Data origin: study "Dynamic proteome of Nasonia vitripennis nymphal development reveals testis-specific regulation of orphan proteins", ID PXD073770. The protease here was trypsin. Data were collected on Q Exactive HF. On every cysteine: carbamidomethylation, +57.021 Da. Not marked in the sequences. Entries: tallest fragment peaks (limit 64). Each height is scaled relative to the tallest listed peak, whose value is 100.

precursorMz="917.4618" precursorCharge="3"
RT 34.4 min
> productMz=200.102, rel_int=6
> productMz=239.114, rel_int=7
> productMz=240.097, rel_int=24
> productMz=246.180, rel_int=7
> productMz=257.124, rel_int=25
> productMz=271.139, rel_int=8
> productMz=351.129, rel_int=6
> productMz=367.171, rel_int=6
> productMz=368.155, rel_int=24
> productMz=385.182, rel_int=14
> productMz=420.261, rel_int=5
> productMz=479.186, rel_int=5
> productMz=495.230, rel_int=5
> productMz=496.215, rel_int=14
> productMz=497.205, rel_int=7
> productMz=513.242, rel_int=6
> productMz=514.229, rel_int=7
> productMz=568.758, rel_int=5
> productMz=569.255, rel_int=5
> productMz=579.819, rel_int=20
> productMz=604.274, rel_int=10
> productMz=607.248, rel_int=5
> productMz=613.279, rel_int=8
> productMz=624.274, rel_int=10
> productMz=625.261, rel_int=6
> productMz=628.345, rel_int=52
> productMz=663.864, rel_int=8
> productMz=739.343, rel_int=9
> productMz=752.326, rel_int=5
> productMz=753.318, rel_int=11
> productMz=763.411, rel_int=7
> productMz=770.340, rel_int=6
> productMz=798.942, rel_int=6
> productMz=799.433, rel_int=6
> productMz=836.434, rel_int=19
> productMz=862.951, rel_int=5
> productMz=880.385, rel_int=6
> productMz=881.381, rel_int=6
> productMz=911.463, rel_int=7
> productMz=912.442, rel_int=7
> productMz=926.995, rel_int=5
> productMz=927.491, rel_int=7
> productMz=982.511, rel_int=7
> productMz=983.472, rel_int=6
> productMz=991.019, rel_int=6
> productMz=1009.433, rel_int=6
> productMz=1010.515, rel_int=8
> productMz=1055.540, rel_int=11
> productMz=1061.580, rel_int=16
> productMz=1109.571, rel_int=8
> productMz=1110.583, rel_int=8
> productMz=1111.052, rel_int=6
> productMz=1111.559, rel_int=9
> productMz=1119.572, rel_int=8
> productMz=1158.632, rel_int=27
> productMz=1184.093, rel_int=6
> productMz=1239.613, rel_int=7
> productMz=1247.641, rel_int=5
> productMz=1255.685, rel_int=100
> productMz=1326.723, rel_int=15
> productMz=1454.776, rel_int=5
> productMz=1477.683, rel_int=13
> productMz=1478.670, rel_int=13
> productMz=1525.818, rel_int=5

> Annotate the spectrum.
mz,ion
246.18,y2 +VK
836.43,y7
1061.58,y9 +PK
1158.63,y10 +P
579.82,y10^2
1255.69,y11 +P
628.35,y11^2
1326.72,y12 +A
663.86,y12^2
1454.78,y13 +Q
1525.82,y14 +A
763.41,y14^2
862.95,y16^2 +QA
927.00,y17^2 +Q
991.02,y18^2 +Q
1055.54,y19^2 +E
1119.57,y20^2 +Q
1247.64,y22^2 +QQ
257.12,b2 +QQ
385.18,b3 +Q
513.24,b4 +Q
770.34,b6 +QE
982.51,y18-17^2
1111.05,y20-17^2
239.11,b2-18
240.10,b2-17
367.17,b3-18
368.16,b3-17
495.23,b4-18
496.22,b4-17
624.27,b5-17
752.33,b6-18
753.32,b6-17
880.39,b7-18
881.38,b7-17
1009.43,b8-17
1477.68,b13-18
1478.67,b13-17
911.46,p-18^3
200.10,int QA
271.14,int QAA
420.26,int PPPK
927.49,y17^2 13C
1111.56,y20-17^2 13C

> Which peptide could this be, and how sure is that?
QQQQQEQQQAAQAPPPKPCYGIVK (confidence 0.99)